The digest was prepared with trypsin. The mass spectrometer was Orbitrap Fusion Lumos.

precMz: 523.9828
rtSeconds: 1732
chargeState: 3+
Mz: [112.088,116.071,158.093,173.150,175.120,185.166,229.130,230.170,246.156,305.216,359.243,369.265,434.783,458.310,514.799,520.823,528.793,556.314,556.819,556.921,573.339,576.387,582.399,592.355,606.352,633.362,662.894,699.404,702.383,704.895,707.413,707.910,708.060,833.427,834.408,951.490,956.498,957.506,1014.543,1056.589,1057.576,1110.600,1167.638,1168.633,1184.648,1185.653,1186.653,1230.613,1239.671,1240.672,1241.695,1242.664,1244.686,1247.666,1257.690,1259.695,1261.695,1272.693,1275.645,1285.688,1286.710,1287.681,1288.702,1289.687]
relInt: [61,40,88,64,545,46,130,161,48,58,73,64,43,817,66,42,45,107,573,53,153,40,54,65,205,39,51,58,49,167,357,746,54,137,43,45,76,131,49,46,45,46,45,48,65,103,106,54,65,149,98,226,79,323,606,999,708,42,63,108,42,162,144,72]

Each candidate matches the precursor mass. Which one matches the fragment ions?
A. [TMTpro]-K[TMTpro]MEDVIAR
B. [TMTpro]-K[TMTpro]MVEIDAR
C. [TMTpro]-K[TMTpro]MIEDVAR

[TMTpro]-K[TMTpro]MEDVIAR, labeled A.

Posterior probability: 99%
Annotation:
imm(R-NH3): 112.088
y1-NH3: 158.093
y1: 175.120
y2-NH3: 229.130
y2: 246.156
intact tag: 305.216
y3: 359.243
b1²⁺: 369.265
b2²⁺: 434.783
y4: 458.310
y5-NH3: 556.314
b4²⁺: 556.819
y5: 573.339
b5²⁺: 606.352
b6²⁺: 662.894
y6: 702.383
y7: 833.427